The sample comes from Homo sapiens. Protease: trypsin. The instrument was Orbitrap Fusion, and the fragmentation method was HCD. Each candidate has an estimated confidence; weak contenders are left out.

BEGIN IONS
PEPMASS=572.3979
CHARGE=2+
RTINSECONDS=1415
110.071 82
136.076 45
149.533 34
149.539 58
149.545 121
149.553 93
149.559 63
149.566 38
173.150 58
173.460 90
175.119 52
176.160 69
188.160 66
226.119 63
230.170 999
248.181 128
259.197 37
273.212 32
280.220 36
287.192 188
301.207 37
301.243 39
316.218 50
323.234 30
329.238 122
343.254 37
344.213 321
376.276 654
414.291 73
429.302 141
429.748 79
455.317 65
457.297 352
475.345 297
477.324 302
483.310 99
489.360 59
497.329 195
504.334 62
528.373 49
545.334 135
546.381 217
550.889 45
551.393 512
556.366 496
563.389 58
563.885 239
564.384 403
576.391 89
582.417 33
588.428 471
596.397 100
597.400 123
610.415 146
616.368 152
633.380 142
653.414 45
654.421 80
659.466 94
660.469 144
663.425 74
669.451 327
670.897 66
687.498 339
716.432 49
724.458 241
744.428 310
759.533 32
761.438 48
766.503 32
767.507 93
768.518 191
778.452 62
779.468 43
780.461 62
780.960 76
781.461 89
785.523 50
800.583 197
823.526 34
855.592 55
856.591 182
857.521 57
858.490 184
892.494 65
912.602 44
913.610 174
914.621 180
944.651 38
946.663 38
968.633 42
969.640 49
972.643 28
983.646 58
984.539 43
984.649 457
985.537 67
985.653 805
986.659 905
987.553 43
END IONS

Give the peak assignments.
376.276	y1
489.360	y2
588.428	y3
687.498	y4
800.583	y5
429.302	y6 2+
287.192	b1
344.213	b2
457.297	b3
556.366	b4
768.518	b6
259.197	a1
316.218	a2
528.373	a4
563.389	precursor-H2O 2+
563.885	precursor-NH3 2+
230.170	intact tag

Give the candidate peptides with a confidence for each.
{"(tmt)-GGLVVLK(tmt)": 0.98}